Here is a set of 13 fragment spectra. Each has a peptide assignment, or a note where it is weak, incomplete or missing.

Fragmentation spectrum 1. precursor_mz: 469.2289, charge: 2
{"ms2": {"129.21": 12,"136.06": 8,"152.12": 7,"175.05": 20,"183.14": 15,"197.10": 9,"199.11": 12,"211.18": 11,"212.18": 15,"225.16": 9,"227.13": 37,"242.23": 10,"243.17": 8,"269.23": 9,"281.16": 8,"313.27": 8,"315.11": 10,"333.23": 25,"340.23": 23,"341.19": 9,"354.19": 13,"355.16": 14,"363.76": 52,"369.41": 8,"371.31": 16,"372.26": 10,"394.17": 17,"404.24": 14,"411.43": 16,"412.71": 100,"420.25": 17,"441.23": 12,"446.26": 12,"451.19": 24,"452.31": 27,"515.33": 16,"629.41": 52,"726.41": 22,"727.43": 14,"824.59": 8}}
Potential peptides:
#1 LPNS[Phospho]IASR (confidence 0.99)
Modified residues: phosphorylation on S4 | Monoisotopic mass: 936.4430 Da | Matched intensity: 52% | Bond coverage: 5 of 7
Peaks accounted for: 175.05 y1, 183.14 a2, 211.18 b2, 315.11 y3-H2O or y6-H3PO4++, 333.23 y3, 363.76 y7-H3PO4++, 394.17 b4-H3PO4, 412.71 y7++, 420.25 parent-H3PO4++, 446.26 y4, 515.33 y5-H3PO4, 629.41 y6-H3PO4, 726.41 y7-H3PO4, 824.59 y7

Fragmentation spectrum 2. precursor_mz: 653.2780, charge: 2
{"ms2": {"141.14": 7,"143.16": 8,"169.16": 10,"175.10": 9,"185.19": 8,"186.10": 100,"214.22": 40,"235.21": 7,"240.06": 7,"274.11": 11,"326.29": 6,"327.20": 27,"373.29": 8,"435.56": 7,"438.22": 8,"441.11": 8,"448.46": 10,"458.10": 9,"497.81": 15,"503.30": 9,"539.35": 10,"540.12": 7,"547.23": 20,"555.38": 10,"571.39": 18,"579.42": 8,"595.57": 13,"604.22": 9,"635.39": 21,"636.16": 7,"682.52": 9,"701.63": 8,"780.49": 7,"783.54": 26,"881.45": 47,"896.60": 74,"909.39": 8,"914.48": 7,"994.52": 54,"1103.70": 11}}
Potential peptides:
#1 NVLT[Phospho]EES[Phospho]VVR (confidence 0.99)
Modified residues: phosphorylation on T4 and phosphorylation on S7 | Monoisotopic mass: 1304.5415 Da | Matched intensity: 54% | Bond coverage: 5 of 9
Peaks accounted for: 175.10 y1, 186.10 a2, 214.22 b2, 274.11 y2, 326.29 y5-H2O++, 327.20 b3, 373.29 y3, 441.11 y7-H3PO4++, 497.81 y8-H3PO4++, 539.35 b5-H3PO4, 571.39 y5-H3PO4, 604.22 parent-H3PO4++, 780.49 y6-H2O, 881.45 y7-H3PO4, 994.52 y8-H3PO4

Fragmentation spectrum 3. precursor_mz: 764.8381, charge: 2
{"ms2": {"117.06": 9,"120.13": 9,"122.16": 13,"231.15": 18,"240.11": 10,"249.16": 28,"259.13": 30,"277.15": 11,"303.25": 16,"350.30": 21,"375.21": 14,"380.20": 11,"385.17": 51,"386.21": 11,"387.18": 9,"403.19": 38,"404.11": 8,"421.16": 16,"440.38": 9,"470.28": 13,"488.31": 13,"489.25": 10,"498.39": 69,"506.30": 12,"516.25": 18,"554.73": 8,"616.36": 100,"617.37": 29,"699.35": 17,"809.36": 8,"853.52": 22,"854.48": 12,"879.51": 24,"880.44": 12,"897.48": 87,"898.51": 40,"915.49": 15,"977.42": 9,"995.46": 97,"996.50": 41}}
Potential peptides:
#1 EFGSLPTT[Phospho]PSEQR (confidence 0.98)
Modified residues: phosphorylation on T8 | Monoisotopic mass: 1527.6607 Da | Matched intensity: 67% | Bond coverage: 5 of 12
Peaks accounted for: 120.13 F immonium, 249.16 a2, 259.13 b2-H2O, 277.15 b2, 303.25 y2, 350.30 y6-H3PO4++, 403.19 b4-H2O, 404.11 b4-H2O iso1, 421.16 b4, 498.39 y8++, 506.30 a5, 516.25 b5-H2O, 554.73 y9++, 616.36 y5, 617.37 y5 iso1, 699.35 y6-H3PO4, 897.48 y8-H3PO4, 977.42 y8-H2O, 995.46 y8, 996.50 y8 iso1

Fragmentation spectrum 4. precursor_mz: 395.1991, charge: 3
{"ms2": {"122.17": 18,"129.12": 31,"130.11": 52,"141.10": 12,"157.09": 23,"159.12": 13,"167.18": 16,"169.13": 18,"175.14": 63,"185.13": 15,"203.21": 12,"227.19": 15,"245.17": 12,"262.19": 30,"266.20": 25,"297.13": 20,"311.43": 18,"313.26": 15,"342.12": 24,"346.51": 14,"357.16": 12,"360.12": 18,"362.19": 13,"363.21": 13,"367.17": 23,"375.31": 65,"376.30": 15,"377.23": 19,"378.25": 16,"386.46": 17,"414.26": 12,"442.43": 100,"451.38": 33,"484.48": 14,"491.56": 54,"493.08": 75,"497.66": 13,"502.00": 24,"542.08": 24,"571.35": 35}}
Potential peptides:
#1 TTSRS[Phospho]PVLSR (confidence 0.85)
#2 TTS[Phospho]RSPVLSR (confidence 0.10)
Modified residues: phosphorylation on S5 | Monoisotopic mass: 1182.5758 Da | Matched intensity: 50% | Bond coverage: 6 of 9
Peaks accounted for, taking the likeliest candidate: 157.09 y1-H2O, 175.14 y1, 185.13 b2-H2O, 203.21 b2, 245.17 y2-NH3, 262.19 y2, 375.31 y3, 376.30 y3 iso1, 442.43 y8-H3PO4++, 491.56 y8++, 493.08 y9-H3PO4++, 542.08 y9++, 571.35 y5

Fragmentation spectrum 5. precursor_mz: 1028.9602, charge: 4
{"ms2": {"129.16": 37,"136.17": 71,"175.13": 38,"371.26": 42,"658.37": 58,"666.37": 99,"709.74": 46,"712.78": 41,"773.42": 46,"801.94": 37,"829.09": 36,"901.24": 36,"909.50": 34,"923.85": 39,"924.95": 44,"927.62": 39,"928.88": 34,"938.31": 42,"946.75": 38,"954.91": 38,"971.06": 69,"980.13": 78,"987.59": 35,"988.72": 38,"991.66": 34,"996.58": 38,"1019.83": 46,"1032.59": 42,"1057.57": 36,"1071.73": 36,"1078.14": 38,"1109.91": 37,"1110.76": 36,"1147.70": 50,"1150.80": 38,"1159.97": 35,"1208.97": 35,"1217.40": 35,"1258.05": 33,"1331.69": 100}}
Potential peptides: unidentified

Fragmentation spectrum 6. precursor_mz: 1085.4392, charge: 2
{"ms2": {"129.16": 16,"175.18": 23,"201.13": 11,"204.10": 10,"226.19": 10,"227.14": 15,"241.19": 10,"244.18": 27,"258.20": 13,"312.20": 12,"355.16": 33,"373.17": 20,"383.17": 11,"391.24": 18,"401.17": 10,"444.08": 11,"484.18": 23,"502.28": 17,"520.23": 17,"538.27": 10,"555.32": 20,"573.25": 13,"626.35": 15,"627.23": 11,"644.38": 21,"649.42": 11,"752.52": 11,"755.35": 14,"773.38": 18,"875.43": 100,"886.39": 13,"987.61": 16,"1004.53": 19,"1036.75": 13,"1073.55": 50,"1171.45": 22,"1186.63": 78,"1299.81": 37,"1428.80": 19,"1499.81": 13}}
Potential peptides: none found

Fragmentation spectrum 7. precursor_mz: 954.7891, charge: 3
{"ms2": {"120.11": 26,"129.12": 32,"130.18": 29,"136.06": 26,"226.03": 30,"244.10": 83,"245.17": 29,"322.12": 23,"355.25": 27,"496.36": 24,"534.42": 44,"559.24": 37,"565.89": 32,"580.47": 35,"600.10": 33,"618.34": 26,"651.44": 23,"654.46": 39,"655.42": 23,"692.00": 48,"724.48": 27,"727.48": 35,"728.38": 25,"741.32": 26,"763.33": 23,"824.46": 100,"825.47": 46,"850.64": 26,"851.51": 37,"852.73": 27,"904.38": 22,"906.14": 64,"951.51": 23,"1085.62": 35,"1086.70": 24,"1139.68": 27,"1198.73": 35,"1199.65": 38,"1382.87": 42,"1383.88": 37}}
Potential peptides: unassigned

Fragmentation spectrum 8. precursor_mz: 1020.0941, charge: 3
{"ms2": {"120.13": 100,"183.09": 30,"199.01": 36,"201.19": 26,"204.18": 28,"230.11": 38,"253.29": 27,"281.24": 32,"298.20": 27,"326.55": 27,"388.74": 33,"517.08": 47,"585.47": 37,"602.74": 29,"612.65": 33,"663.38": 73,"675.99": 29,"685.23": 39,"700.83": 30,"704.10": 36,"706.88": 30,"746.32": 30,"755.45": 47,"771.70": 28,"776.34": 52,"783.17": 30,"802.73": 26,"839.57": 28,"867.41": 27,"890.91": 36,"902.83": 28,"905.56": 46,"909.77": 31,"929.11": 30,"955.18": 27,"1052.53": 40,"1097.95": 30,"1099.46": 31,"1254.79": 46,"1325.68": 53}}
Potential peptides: unidentified

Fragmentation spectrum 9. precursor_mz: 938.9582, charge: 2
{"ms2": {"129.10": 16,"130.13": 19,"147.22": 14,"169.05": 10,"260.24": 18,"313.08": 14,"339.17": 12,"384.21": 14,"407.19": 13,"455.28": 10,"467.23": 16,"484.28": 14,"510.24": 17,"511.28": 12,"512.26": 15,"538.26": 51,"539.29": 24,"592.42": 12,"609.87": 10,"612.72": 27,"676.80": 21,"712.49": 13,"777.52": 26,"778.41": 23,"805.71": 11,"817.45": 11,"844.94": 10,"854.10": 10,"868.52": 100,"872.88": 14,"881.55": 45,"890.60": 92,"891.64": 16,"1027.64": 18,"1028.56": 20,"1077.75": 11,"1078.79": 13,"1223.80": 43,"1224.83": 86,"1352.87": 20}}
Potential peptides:
#1 T[Phospho]SWAGAPVHLGQGQFLK (confidence 0.50)
#2 TS[Phospho]WAGAPVHLGQGQFLK (confidence 0.45)
Peaks accounted for, taking the likeliest candidate: 129.10 y1-H2O, 130.13 y1-NH3, 147.22 y1, 260.24 y2, 455.28 b3, 592.42 y5, 612.72 y11++, 676.80 y13++, 777.52 y7, 890.60 y8, 891.64 y8 iso1, 1027.64 y9, 1223.80 y11

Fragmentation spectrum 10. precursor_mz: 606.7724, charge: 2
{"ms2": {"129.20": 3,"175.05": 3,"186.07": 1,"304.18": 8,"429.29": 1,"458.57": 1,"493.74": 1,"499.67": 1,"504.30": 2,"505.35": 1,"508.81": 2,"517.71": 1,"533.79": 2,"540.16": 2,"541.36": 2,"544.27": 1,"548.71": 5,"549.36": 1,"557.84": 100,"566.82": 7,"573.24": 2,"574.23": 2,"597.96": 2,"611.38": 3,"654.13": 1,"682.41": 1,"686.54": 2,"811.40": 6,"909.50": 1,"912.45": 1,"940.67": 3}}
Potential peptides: no confident match

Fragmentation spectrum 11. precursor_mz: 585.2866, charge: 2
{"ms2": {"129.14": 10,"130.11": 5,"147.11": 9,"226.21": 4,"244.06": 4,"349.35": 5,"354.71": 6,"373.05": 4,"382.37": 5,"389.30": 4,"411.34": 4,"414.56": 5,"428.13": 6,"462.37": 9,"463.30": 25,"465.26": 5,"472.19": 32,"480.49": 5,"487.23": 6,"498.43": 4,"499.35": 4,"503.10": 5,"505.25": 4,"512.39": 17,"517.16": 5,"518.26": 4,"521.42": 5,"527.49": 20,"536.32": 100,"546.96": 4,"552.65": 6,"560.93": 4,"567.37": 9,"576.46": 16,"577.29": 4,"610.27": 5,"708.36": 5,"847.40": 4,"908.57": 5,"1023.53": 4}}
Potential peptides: none found

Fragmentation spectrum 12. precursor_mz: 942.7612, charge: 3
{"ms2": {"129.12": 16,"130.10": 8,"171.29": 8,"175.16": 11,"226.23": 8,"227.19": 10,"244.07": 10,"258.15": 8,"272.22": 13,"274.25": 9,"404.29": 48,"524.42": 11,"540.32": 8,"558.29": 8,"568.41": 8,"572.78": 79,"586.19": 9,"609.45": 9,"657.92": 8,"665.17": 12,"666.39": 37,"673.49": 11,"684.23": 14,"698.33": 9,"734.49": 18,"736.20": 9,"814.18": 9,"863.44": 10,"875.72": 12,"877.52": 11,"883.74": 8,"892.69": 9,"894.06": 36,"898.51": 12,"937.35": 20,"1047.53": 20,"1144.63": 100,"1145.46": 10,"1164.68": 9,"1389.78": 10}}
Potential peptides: none found

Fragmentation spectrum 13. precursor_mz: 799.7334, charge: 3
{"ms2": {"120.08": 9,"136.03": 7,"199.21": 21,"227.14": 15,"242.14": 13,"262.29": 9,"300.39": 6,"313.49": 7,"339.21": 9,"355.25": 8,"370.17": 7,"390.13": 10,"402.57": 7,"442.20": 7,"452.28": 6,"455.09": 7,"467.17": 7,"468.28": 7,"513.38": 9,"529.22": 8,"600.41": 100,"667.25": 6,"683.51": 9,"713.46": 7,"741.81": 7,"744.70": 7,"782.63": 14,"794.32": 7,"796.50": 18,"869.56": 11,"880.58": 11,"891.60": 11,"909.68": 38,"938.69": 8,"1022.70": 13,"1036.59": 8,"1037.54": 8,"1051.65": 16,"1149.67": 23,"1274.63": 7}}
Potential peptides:
#1 LLGPSAAADILQLS[Phospho]SS[Phospho]LPLQSR (confidence 0.70)
#2 LLGPSAAADILQLS[Phospho]S[Phospho]SLPLQSR (confidence 0.15)
#3 LLGPSAAADILQLSS[Phospho]S[Phospho]LPLQSR (confidence 0.15)
Peaks accounted for, taking the likeliest candidate: 199.21 a2, 227.14 b2, 262.29 y2, 390.13 y3, 468.28 b5, 600.41 y5, 667.25 b14-H3PO4++, 713.46 y6, 782.63 y7-H3PO4, 796.50 b9, 869.56 y8-H3PO4, 880.58 y7, 891.60 b10-H2O, 909.68 b10, 1022.70 b11, 1036.59 y9-H3PO4, 1149.67 y10-H3PO4

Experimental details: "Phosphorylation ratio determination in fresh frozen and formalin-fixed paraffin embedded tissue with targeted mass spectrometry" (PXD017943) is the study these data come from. The sample was sourced from Homo sapiens. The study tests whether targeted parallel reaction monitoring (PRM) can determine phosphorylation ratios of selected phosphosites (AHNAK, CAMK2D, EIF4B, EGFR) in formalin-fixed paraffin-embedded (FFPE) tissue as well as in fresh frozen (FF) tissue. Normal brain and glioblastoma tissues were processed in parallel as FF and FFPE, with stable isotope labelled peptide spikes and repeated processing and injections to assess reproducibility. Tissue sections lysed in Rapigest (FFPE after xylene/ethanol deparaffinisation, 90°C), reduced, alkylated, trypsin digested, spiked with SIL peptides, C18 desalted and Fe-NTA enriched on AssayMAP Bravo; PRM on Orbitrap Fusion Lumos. Data acquired on Orbitrap Fusion Lumos. Fragment m/z values are accurate only to about 0.5.